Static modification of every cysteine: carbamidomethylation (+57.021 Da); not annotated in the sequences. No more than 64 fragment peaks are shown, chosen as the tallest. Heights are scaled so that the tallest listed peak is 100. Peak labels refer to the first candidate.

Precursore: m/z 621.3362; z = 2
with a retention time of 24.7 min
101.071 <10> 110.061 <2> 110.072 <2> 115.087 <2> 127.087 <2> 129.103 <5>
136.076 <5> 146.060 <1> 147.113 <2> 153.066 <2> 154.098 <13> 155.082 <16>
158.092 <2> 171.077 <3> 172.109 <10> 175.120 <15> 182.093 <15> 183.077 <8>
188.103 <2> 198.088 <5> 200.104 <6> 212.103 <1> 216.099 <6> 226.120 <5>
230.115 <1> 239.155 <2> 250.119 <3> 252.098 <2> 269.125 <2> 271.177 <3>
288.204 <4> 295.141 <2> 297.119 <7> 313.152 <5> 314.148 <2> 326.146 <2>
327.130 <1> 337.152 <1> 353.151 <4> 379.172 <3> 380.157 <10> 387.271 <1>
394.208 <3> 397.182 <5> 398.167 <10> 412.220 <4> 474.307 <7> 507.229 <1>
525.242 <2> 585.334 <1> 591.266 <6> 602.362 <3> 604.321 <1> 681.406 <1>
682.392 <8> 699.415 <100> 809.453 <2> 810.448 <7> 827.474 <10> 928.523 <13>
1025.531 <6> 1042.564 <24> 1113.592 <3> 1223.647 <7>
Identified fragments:
y1 175.120
y2 288.204
y3 387.271
y4 474.307
y5 602.362
y6 699.415
y7 827.474
y8 928.523
y9 1042.564
y10 1113.592
b2 200.104
b3 314.148
y1-NH3 158.092
y2-NH3 271.177
y5-NH3 585.334
y6-H2O 681.406
y6-NH3 682.392
y7-NH3 810.448
y9-NH3 1025.531
b2-H2O 182.093
b2-NH3 183.077
b3-NH3 297.119
b4-H2O 397.182
b4-NH3 398.167
b5-H2O 525.242
a1 101.071
a2 172.109
internal NT-CO 188.103
internal NT-H2O 198.088
internal TQ-H2O 212.103
internal NT 216.099
internal QP 226.120
internal TQ 230.115
internal PQS-H2O 295.141
internal PQS 313.152
internal PQSV 412.220
Peptide: QANTQPQSVIR (secure, 99%)
Elemental formula: C51H88N18O18
Calculated monoisotopic mass: 1240.6524 Da
Backbone bonds with an ion: 10 of 10
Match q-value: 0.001
Measured neutral mass: 1240.658 Da
Specificity: one end was not made by the enzyme
Residues the ladder does not order: none

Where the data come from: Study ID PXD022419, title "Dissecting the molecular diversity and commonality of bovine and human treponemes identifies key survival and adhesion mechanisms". Sample details: material: cell pellet. Digestion was done with trypsin. MS used: Q Exactive.